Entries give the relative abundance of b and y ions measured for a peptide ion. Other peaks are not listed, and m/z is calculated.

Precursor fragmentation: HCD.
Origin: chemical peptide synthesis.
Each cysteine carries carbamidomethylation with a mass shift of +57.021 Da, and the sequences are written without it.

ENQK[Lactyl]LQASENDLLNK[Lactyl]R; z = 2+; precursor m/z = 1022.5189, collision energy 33
175.119 / 59 = y1
244.093 / 19 = b2
372.151 / 22 = b3
375.235 / 19 = y2
489.278 / 67 = y3
685.352 / 22 = b5
715.446 / 32 = y5
944.516 / 26 = y7
1160.591 / 77 = y9
1231.628 / 100 = y10
1359.686 / 53 = y11
1472.770 / 60 = y12

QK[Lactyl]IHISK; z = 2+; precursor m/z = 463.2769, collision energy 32
147.113 / 68 = y1
234.145 / 100 = y2
329.182 / 27 = b2
347.229 / 39 = y3
390.224 / 1 = b6(2+)
399.248 / 15 = y6(2+)
442.266 / 14 = b3
484.288 / 40 = y4
579.325 / 14 = b4
597.372 / 58 = y5
692.409 / 1 = b5
779.441 / 2 = b6
797.488 / 10 = y6

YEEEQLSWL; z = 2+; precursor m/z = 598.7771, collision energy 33
132.102 / 100 = y1
293.113 / 98 = b2
318.181 / 96 = y2
422.156 / 54 = b3
551.198 / 45 = b4
679.257 / 39 = b5
792.341 / 23 = b6
879.373 / 14 = b7

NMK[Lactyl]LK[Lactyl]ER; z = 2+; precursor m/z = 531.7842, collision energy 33
175.119 / 30 = y1
246.091 / 7 = b2
304.162 / 11 = y2
309.184 / 1 = y4(2+)
409.243 / 8 = y5(2+)
446.207 / 24 = b3
474.763 / 7 = y6(2+)
504.278 / 41 = y3
559.291 / 1 = b4
617.362 / 98 = y4
759.407 / 1 = b5
817.478 / 100 = y5
948.518 / 7 = y6

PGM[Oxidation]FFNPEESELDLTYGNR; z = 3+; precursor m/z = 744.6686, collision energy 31
155.081 / 58 = b2
175.119 / 100 = y1
302.117 / 20 = b3
346.183 / 44 = y3
362.193 / 13 = y6(2+)
449.185 / 18 = b4
476.248 / 4 = y8(2+)
509.247 / 43 = y4
584.286 / 4 = y10(2+)
596.254 / 30 = b5
610.294 / 47 = y5
710.297 / 81 = b6
723.378 / 26 = y6
838.405 / 51 = y7
951.489 / 26 = y8
1065.435 / 4 = b9
1067.973 / 2 = y18(2+)
1167.564 / 16 = y10
1296.607 / 7 = y11
1509.620 / 4 = b13

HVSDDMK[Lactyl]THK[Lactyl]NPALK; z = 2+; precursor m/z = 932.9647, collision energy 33
147.113 / 8 = y1
237.135 / 100 = b2
260.197 / 12 = y2
324.167 / 4 = b3
331.234 / 6 = y3
428.287 / 58 = y4
439.194 / 11 = b4
440.256 / 7 = y7(2+)
542.330 / 23 = y5
554.221 / 16 = b5
656.358 / 3 = y10(2+)
662.304 / 10 = b10(2+)
685.261 / 9 = b6
719.325 / 39 = b11(2+)
742.446 / 14 = y6
767.851 / 13 = b12(2+)
803.370 / 20 = b13(2+)
814.901 / 8 = y13(2+)
859.912 / 9 = b14(2+)
864.435 / 5 = y14(2+)
879.505 / 13 = y7
885.377 / 7 = b7
980.552 / 19 = y8
986.425 / 12 = b8
1123.484 / 10 = b9
1180.668 / 6 = y9
1311.709 / 8 = y10
1323.600 / 8 = b10
1426.736 / 8 = y11
1437.643 / 22 = b11
1541.763 / 6 = y12
1628.795 / 39 = y13
1727.863 / 3 = y14

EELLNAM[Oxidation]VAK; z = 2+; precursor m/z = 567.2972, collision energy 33
147.113 / 32 = y1
218.150 / 22 = y2
259.092 / 68 = b2
317.218 / 14 = y3
372.177 / 16 = b3
464.254 / 11 = y4
535.291 / 33 = y5
649.334 / 100 = y6
762.418 / 57 = y7
817.376 / 3 = b7
875.502 / 28 = y8

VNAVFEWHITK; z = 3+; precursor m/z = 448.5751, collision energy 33
147.113 / 78 = y1
214.119 / 66 = b2
248.160 / 37 = y2
249.655 / 4 = y4(2+)
285.156 / 62 = b3
342.695 / 9 = y5(2+)
361.245 / 37 = y3
480.751 / 28 = y7(2+)
498.303 / 63 = y4
530.285 / 4 = y8(2+)
684.383 / 85 = y5
813.425 / 72 = y6
960.494 / 100 = y7
1059.562 / 17 = y8

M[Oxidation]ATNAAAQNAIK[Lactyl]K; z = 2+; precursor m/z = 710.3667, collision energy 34
147.113 / 24 = y1
219.080 / 98 = b2
320.127 / 19 = b3
347.229 / 100 = y2
434.170 / 8 = b4
460.313 / 27 = y3
505.208 / 24 = b5
531.350 / 19 = y4
576.245 / 6 = b6
645.393 / 31 = y5
647.282 / 4 = b7
773.452 / 25 = y6
775.340 / 2 = b8
844.489 / 67 = y7
915.526 / 85 = y8
960.420 / 5 = b10
986.563 / 45 = y9
1100.606 / 49 = y10
1201.654 / 37 = y11
1272.691 / 6 = y12

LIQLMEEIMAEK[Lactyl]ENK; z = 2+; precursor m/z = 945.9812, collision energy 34
147.113 / 11 = y1
227.175 / 34 = b2
261.156 / 24 = y2
355.234 / 100 = b3
390.198 / 15 = y3
468.318 / 20 = b4
590.314 / 40 = y4
599.359 / 4 = b5
719.357 / 25 = y5
728.401 / 4 = b6
790.394 / 40 = y6
857.444 / 7 = b7
921.435 / 55 = y7
1034.519 / 23 = y8
1163.561 / 23 = y9
1292.604 / 34 = y10
1423.644 / 32 = y11
1536.728 / 17 = y12
1664.787 / 5 = y13

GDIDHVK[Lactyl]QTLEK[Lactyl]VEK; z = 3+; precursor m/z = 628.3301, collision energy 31
147.113 / 100 = y1
173.056 / 38 = b2
276.155 / 12 = y2
286.140 / 1 = b3
288.174 / 7 = y4(2+)
352.695 / 4 = y5(2+)
401.167 / 5 = b4
409.237 / 3 = y6(2+)
419.209 / 13 = b7(2+)
523.790 / 1 = y8(2+)
533.762 / 5 = b9(2+)
538.226 / 12 = b5
575.340 / 20 = y4
590.304 / 2 = b10(2+)
637.294 / 17 = b6
654.825 / 2 = b11(2+)
704.383 / 52 = y5
741.912 / 6 = y11(2+)
799.425 / 6 = y12(2+)
817.467 / 32 = y6
837.410 / 30 = b7
855.967 / 6 = y13(2+)
913.481 / 1 = y14(2+)
918.514 / 39 = y7
965.469 / 9 = b8
1046.573 / 4 = y8
1066.516 / 5 = b9
1179.600 / 1 = b10
1246.689 / 1 = y9

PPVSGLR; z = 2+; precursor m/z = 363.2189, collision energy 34
175.119 / 100 = y1
195.113 / 51 = b2
288.203 / 20 = y2
294.181 / 60 = b3